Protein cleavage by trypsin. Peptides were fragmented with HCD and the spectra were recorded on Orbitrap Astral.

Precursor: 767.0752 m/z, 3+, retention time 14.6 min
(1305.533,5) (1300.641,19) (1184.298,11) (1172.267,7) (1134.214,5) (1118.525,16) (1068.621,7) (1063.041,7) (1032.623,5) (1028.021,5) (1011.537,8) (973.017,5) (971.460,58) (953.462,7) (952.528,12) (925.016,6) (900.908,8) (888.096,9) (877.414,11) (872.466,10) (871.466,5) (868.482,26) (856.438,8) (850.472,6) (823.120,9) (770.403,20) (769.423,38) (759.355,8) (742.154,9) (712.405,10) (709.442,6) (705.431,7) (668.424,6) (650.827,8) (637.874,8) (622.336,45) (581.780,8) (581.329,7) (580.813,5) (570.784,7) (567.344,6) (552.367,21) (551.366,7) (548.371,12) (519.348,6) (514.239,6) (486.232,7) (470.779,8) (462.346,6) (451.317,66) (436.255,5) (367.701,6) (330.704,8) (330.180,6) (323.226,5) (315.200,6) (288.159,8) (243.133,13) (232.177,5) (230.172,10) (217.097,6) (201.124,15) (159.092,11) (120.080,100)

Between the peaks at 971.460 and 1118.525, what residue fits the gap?
Observed 147.065, residue mass 147.068, matched to phenylalanine (F).

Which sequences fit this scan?
[+304.2071]-TTDFSDFLSIVGC[+57.0215]TK[+304.2071] (0.99)

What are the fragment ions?
ion	m/z
y1	451.32
y2	552.37
y3	712.41
y4	769.42
y5	868.48
y7	1068.62
b3	622.34
b5	856.44
b6	971.46
b7	1118.53
y5-H2O	850.47
b6-H2O	953.46
b9-H2O	1300.64
LS internal	201.12
immonium F	120.08

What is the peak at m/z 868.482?
For m/z 868.482, the assignment is y5: the last 5 residues (VGCTK), charge 1+.

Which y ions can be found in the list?
y1, y2, y3, y4, y5 and y7.

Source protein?
Cysteine and histidine-rich domain-containing protein 1 (CHORDC1, Q9UHD1), residues 47 to 61.